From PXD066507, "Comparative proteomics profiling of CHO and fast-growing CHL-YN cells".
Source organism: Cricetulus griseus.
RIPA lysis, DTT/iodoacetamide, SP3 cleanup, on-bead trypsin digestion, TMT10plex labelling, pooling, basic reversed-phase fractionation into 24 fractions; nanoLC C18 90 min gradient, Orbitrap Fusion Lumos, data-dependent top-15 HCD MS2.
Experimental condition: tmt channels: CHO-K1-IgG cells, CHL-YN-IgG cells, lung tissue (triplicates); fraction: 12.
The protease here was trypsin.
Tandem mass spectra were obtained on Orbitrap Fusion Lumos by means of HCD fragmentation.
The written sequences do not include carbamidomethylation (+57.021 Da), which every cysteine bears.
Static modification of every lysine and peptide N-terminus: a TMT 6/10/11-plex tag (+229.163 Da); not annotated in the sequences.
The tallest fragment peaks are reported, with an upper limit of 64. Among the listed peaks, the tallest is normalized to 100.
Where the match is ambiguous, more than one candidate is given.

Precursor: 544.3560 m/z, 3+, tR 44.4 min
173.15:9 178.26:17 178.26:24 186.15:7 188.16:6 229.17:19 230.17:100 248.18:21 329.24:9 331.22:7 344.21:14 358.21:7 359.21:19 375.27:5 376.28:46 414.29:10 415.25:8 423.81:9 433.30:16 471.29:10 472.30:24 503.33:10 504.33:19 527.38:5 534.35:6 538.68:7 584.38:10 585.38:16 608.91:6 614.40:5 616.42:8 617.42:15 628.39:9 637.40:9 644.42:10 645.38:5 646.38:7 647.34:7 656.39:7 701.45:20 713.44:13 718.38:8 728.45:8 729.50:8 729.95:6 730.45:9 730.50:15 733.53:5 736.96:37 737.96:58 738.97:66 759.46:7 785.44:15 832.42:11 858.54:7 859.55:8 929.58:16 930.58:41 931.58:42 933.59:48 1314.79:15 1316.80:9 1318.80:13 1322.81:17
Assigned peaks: 230.17 cleaved tag, 344.21 b(1), 376.28 y(1), 415.25 b(2), 423.81 y(3)^2+, 538.68 precursor-NH3^3+, 608.91 y(6)^2+, 628.39 b(7)^2+, 644.42 y(7)^2+, 656.39 b(4), 733.53 y(2), 785.44 b(5)
Putative peptide: NAQLELKK 90%
Elemental formula: C65[13C]12H134N15[15N]3O19; Precursor error: +4.6 ppm; Matched intensity: 22%; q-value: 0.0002; Measured neutral mass: 1630.046 Da; Order not fixed by the main ion series: Q3-L4